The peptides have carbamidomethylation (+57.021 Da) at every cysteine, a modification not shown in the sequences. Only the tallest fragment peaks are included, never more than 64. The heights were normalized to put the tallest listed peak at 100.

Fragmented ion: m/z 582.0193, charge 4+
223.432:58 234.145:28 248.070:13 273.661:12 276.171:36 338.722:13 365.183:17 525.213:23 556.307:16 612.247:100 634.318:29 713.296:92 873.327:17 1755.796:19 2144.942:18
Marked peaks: 234.15 = y2; 365.18 = y3; 525.21 = y4; 612.25 = y5; 713.30 = y6; 873.33 = y7; 276.17 = b2; 634.32 = b6; 248.07 = int(SC)
Peptide call: FKVSGDVGKEIYECTSCMSK - 0.90
Elemental formula: C98H157N25O34S3
Theoretical neutral mass: 2324.0487 Da
Explained intensity: 72%
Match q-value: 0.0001
Protein match: Uncharacterized protein (NVIE_003240, A0A060HGQ1)
Organism: Nitrososphaera viennensis
Observed mass: 2324.048 Da
Order taken from the database: F1-K2, V3-D6, V7-E13, S19-K20

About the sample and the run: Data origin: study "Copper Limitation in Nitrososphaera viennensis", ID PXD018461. The sample originates from Nitrososphaera viennensis EN76. The sample: strain: EN76; material: cells; treatment: copper limitation (TETA chelator); time: 13 days; extract: TRIzol protein extract. The protease used was trypsin. Mass spectrometer used: Q Exactive Plus. Peaks come from MaxQuant's processed lists, in which most multiply charged fragments are given as 1+.